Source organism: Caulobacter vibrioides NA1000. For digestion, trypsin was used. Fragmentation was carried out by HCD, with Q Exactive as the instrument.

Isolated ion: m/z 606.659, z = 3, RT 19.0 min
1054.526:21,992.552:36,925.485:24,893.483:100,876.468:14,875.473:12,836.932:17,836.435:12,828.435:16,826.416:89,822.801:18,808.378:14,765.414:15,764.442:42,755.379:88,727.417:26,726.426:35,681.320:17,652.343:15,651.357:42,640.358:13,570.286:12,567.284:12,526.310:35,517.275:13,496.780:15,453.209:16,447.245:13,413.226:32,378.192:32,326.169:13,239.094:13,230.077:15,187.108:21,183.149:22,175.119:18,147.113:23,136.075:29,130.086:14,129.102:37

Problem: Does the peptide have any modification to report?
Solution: No, none.

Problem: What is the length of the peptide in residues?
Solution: It contains 16 residues.

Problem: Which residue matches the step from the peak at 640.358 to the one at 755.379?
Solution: Observed 115.021, residue mass 115.027, matched to aspartate (D).

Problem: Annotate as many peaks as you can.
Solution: {"y1-H2O": 129.102, "y1-NH3": 130.086, "immonium Y": 136.075, "y1": 147.113, "ND internal": 230.077, "b7++": 378.192, "b4": 413.226, "y7++": 447.245, "y8++": 496.780, "b5": 526.310, "b6": 640.358, "y5": 651.357, "b7": 755.379, "y6": 764.442, "b8": 826.416, "b15++": 836.435, "b15++ iso1": 836.932, "y7-H2O": 875.473, "y7": 893.483, "b9": 925.485, "y8": 992.552, "b10": 1054.526}

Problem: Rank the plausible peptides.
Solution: RGQALNDAVEIYRGQK
How sure: 99%

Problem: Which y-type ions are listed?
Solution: y1, y5, y6, y7 and y8.

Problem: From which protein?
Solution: Prolyl endopeptidase family (CCNA_03801, A0A0H3CCK4), residues 268 to 283.

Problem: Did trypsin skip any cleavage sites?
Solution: 2, located after R1 and R13.